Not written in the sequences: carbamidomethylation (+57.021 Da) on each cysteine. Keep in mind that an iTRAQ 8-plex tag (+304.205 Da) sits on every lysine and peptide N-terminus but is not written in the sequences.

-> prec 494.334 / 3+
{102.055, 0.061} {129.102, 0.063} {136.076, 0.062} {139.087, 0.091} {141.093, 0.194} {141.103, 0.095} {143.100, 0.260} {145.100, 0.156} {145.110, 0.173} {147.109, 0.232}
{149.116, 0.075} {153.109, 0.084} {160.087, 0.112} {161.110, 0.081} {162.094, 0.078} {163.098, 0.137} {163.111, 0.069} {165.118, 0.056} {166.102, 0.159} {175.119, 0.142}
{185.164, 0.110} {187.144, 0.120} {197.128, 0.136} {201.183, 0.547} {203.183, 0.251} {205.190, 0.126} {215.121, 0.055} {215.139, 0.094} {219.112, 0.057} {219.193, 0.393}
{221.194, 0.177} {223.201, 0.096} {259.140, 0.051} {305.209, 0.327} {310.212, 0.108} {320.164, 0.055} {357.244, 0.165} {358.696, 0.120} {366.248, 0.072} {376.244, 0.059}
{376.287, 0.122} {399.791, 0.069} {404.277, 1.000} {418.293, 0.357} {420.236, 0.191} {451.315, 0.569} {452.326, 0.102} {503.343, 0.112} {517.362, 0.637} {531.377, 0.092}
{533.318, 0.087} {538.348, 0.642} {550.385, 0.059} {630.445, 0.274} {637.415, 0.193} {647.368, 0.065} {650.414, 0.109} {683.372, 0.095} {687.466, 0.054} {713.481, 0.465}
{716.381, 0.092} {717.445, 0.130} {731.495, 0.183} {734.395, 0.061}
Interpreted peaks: 451.315 = y1 +K, 538.348 = y2 +S, 637.415 = y3 +V, 404.277 = b1 +V, 517.362 = b2 +L, 630.445 = b3 +L, 731.495 = b4 +T, 713.481 = b4-H2O, 376.287 = a1, 305.209 = intact tag
Assignment: VLLTLVSK [secure]
Modifications: only the fixed ones
Matched intensity: 39%
Cleavages seen: 7 of 7
From protein: Adenylosuccinate lyase (purB, B0JKP2)
Protein positions: 357-364
Taxon: Microcystis aeruginosa
Precursor neutral mass: 1479.980 Da
Residues the ladder does not order: none

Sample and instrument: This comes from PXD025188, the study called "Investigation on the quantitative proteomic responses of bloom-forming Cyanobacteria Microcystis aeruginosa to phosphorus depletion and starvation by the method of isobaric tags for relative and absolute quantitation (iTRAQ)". Organism(s): Microcystis aeruginosa. Sample details: strain: FACHB-905; material: cells; medium: BG-11 with varied phosphorus; time: 7 days; mixed conditions: phosphorus 5.4 mg/L (2 replicates), 0.054 mg/L (3 replicates), 0 mg/L (3 replicates); fraction: SCX fraction 6. Digestion: trypsin. The spectra come from Q Exactive HF, and fragmentation was by HCD.